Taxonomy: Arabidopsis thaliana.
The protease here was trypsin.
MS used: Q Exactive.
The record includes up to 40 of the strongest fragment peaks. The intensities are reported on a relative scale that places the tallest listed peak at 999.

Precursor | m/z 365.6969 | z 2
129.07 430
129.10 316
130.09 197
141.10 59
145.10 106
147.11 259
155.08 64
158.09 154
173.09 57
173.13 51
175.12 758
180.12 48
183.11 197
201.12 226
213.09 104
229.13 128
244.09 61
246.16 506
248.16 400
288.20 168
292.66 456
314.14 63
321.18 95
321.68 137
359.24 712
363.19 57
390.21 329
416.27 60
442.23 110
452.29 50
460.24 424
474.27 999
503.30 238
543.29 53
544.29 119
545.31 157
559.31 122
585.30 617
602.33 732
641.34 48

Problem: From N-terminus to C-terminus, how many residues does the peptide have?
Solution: A total of 7 residues.

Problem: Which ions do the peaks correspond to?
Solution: 175.12: y1 +R; 246.16: y2 +A; 359.24: y3 +L; 474.27: y4 +D; 602.33: y5 +Q; 129.07: b2 +GA; 158.09: y1-NH3; 585.30: y5-NH3; 292.66: y5-H2O++; 229.13: a3; 244.09: internal QD

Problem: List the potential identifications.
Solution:
- GAQDLAR - confident, 99%